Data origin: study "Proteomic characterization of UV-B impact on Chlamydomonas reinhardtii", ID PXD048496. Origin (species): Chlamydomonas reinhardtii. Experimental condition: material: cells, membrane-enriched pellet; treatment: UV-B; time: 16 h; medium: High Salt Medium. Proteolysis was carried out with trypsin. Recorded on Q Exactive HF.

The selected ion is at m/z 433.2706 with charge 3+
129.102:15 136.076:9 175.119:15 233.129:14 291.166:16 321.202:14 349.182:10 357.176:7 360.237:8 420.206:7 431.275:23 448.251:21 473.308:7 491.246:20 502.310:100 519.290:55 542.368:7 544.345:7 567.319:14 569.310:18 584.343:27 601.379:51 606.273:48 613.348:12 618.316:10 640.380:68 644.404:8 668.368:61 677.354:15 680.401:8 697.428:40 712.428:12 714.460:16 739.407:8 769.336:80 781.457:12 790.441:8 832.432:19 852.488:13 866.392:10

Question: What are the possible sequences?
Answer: KVLDQLVAAGKR
Match confidence: 0.99

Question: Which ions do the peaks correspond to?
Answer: 175.12 y1, 357.18 internal-LDQ, 360.24 y3, 431.28 y4, 502.31 y5, 567.32 b5-NH3, 584.34 b5, 601.38 y6, 680.40 b6-NH3, 697.43 b6, 714.46 y7